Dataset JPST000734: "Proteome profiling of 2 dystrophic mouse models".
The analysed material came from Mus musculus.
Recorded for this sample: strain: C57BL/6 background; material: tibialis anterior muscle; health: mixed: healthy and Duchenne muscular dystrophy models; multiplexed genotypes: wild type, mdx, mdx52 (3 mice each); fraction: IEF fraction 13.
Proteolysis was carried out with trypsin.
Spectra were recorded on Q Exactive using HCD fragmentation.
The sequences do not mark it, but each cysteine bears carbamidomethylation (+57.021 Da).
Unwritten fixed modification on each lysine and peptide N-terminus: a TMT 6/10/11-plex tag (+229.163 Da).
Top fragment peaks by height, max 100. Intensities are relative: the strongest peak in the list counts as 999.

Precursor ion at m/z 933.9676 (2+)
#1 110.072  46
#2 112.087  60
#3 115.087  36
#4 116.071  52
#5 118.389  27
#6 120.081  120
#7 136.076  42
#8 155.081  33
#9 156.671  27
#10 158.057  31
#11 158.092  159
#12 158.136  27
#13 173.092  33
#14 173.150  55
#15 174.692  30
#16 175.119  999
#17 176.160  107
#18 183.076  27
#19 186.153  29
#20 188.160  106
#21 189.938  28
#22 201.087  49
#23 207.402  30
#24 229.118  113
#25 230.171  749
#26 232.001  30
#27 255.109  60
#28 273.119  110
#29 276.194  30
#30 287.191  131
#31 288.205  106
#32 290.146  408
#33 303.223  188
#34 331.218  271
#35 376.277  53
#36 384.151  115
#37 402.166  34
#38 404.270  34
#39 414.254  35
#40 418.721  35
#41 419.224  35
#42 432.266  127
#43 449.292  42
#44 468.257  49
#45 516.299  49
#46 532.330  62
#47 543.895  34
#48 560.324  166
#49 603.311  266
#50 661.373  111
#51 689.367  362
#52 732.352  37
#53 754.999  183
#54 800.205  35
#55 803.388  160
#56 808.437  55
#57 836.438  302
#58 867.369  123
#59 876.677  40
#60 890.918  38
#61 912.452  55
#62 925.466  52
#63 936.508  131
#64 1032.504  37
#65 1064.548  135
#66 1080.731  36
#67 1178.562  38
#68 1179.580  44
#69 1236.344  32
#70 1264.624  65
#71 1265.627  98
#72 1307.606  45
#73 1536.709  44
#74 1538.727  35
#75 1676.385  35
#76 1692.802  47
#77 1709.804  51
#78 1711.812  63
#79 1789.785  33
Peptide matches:
1. TTQEFVEAEAIEDR (prob. 0.99)
Chemical formula: C77[13C]4H128N19[15N]O30
Theoretical neutral mass: 1865.9210 Da
Mass error: -0.2 ppm
Matched intensity: 69%
Bonds covered: 10 of 13
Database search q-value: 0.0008
From protein: SAFB-like transcription modulator (Sltm, Q8CH25)
Protein positions: 150-163
Precursor neutral mass: 1865.921 Da
Stretches of unproven order: V6-E7, A10-E12
Interpreted peaks: 175.119 y1 +R | 290.146 y2 +D | 603.311 y5 +AIE | 732.352 y6 +E | 803.388 y7 +A | 1178.562 y10 +FVE | 1307.606 y11 +E | 1536.709 y13 +TQ | 331.218 b1 +T | 432.266 b2 +T | 560.324 b3 +Q | 689.367 b4 +E | 836.438 b5 +F | 1064.548 b7 +VE | 1264.624 b9 +AE | 1692.802 b13 | 158.092 y1-NH3 | 273.119 y2-NH3 | 402.166 y3-NH3 | 414.254 b2-H2O | 303.223 a1 | 404.270 a2 | 532.330 a3 | 661.373 a4 | 808.437 a5 | 173.092 int. EA-CO | 183.076 int. EA-H2O | 201.087 int. EA | 229.118 int. VE | 112.087 R-NH3 immonium | 120.081 F immonium | 230.171 whole tag | 1265.627 b9 iso1